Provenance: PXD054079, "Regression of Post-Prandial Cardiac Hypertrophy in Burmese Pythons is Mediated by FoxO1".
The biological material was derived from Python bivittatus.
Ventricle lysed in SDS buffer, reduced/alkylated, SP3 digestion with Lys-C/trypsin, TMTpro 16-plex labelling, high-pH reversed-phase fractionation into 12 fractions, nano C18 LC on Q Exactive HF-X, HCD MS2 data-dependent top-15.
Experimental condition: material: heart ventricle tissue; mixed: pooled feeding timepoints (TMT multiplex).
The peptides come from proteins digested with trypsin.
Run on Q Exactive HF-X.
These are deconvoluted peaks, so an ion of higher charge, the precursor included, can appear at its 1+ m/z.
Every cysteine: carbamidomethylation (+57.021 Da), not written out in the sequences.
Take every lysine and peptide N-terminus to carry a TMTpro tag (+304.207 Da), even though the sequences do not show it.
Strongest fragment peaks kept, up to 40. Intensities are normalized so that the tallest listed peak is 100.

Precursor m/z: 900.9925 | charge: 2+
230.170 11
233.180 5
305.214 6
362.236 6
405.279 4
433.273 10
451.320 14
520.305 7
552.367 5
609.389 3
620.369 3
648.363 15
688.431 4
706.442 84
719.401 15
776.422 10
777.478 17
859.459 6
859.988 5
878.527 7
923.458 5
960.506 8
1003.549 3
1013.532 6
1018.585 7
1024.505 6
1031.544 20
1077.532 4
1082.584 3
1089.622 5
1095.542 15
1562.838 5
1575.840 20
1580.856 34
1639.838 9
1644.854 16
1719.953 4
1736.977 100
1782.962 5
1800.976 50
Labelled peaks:
y4 706.442
p 1800.976
b9-CH4SO 1031.544
y5 777.478
b4 648.363
b9 1095.542
b5 719.401
y1 451.320
b2 433.273
b6 776.422
b8-CH4SO 960.506
y6 878.527
y8-CH4SO 1018.585
b3 520.305
b8 1024.505
b1 362.236
cleaved tag 305.214
b7-CH4SO 859.459
y2 552.367
b7 923.458
y9-CH4SO 1089.622
a2 405.279
b9-H2O 1077.532
y4-H2O 688.431
a4 620.369
y8 1082.584
y3 609.389
ID: GASQAGM(ox)TAPGTK
Assignment confidence: 99%
Close rivals: -
Modifications: oxidation on M7 | Molecular formula: C63[13C]14H131N17[15N]4O25S | Calculated monoisotopic mass: 1799.9697 Da | Error: +0.4 ppm | Bond coverage: 12 of 12 | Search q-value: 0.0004 | Species: Python bivittatus | Neutral mass: 1799.970 Da | Residues whose order the peaks leave open: none